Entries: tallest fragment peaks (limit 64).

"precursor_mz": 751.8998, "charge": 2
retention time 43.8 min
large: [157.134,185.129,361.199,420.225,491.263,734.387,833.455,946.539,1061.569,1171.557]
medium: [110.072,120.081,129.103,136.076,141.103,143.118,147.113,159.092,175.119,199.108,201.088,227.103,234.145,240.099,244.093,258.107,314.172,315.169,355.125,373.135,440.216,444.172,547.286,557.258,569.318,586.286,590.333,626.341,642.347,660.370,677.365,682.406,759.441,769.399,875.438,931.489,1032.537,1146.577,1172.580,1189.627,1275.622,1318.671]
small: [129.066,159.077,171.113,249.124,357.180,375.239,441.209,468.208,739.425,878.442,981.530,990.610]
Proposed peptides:
  LAEQDIVGSVAWSK 0.99
Matched intensity: 60% | Bond coverage: 12 of 13 | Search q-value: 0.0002 | Observed mass: 1501.785 Da | Order not shown by the fragments: L1-A2
Peak labels: 129.103 [y1-18]; 143.118 [internal VA-28]; 147.113 [y1]; 157.134 [a2]; 159.092 [imm(W)]; 171.113 [internal VA]; 185.129 [b2]; 201.088 [internal AE]; 234.145 [y2]; 240.099 [internal EQ-18]; 244.093 [internal QD]; 258.107 [internal EQ]; 314.172 [b3]; 315.169 [internal GSVA]; 355.125 [internal EQD-18]; 357.180 [internal QDI]; 373.135 [internal EQD]; 420.225 [y3]; 444.172 [internal AEQD]; 491.263 [y4]; 557.258 [b5]; 590.333 [y5]; 677.365 [y6]; 734.387 [y7]; 833.455 [y8]; 946.539 [y9]; 1061.569 [y10]; 1189.627 [y11]; 1318.671 [y12]

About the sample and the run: Digestion enzyme: trypsin. The instrument in this experiment was Orbitrap Fusion Lumos; ions were fragmented by HCD.